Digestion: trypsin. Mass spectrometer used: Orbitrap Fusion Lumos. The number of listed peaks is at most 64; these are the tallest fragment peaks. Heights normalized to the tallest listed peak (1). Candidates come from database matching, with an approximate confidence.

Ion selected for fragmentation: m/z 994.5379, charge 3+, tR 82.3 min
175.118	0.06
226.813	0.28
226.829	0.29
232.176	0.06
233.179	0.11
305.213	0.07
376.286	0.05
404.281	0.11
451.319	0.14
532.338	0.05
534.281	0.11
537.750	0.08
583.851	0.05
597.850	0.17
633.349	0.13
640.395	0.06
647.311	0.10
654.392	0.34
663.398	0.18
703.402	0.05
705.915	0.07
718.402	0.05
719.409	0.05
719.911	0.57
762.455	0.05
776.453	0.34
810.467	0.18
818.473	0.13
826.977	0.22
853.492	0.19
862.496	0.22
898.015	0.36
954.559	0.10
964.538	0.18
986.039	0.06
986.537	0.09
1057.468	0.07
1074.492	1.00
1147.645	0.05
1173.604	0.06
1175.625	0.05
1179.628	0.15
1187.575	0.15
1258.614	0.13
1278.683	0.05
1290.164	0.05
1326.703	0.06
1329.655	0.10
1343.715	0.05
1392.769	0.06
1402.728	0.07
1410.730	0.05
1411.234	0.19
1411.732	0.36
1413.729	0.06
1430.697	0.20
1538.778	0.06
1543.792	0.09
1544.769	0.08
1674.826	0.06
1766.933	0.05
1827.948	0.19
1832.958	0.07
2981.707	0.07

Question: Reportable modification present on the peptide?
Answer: Yes. The peptide carries the following: a TMTpro tag on the N-terminus and a TMTpro tag on K4.

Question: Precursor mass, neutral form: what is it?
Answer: The m/z less the proton mass (1.00728), all multiplied by 3, is 2980.592 Da.

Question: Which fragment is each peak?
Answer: y10 1074.49, b7++ 719.91, b11++ 898.02, b6++ 654.39, b8++ 776.45, b10++ 862.50, b9++ 826.98, y14 1430.70, b10-H2O++ 853.49, b5++ 597.85, y11 1187.58, b3 633.35, y12 1258.61, b1 404.28, y13 1329.66, b12++ 954.56, y15 1543.79, y10++ 537.75, whole tag 305.21, y10-NH3 1057.47, y16 1674.83, y1 175.12, a1 376.29

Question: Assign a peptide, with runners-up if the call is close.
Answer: [TMTpro]-VNDK[TMTpro]ELMITAALPGSGEWGTQR [99%]